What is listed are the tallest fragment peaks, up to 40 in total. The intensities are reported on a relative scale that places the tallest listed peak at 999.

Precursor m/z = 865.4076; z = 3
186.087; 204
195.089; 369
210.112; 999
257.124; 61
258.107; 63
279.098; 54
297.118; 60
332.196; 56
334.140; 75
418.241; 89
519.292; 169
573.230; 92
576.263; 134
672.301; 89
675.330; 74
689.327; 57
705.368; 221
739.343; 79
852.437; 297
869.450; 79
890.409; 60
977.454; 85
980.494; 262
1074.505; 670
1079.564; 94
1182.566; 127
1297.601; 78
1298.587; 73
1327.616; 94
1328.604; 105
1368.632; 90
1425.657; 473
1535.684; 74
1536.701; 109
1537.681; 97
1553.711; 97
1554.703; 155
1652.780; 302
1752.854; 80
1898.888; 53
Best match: QWLEQALFDQNFPSSQVGNEEK
Confidence: 0.90
Other contenders: none
Modifications: none
Intensity explained: 19%
Cleavages seen: 5 of 21
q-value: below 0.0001
From protein: Uncharacterized protein (SMACR_08088, A0A8S8ZSH8)
Precursor neutral mass: 2593.201 Da
Stretches of unproven order: Q1-L7, F8-F12, S14-Q16, G18-K22
Fragment matches: int(ALF) at 332.196; y5 at 576.263; y6 at 675.330; b6-NH3 at 739.343; b7 at 869.450; y9 at 977.454; y10 at 1074.505; p++ at 1297.601

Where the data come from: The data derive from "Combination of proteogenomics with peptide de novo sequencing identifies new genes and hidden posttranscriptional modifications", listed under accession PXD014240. This one is from Sordaria macrospora. Sample conditions: strain: R19027 (wild type); genotype: wild type; genome: PRJNA391581; material: mycelium; time: 7 days; medium: BMM liquid medium; method: trypsin digestion, pH 8. The peptides result from digestion with trypsin.